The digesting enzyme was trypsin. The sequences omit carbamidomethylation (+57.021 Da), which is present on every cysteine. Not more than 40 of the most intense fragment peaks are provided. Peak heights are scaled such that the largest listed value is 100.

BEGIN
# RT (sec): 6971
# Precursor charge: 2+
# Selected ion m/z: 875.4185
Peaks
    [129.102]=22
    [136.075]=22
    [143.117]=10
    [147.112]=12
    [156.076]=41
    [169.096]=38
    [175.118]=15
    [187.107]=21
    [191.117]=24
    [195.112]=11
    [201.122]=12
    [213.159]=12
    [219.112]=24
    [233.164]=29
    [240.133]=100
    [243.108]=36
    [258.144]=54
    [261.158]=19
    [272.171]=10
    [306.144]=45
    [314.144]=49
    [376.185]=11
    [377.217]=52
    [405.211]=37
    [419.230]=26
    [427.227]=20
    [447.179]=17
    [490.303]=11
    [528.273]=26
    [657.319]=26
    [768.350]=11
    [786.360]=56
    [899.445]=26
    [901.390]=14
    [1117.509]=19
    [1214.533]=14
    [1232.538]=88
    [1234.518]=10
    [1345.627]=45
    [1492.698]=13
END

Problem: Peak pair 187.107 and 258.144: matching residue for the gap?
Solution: The separation is 71.037, consistent with alanine (A) at residue mass 71.037.

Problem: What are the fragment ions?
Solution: y1 (156.076), y2 (243.108), y3 (314.144), y4 (427.227), y5 (528.273), y6 (657.319), y7 (786.360), y8 (899.445), y9 (1117.509), y10 (1232.538), y11 (1345.627), y12 (1492.698), b2 (187.107), b3 (258.144), b4 (405.211), y7-18 (768.350), y10-18 (1214.533), b2-18 (169.096), b3-18 (240.133), a4 (377.217), AF-28 internal (191.117), AF internal (219.112), FI-28 internal (233.164), FI internal (261.158), SAF internal (306.144), FID internal (376.185), SAFI internal (419.230)

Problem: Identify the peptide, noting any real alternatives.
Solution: VSAFIDW(+31.99)IEETIASH (0.90)

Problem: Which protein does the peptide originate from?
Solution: Chymotrypsin-like elastase family member 3A (CELA3A, P09093, Homo sapiens), residues 256 to 270; number of other genes with the same peptide: 1.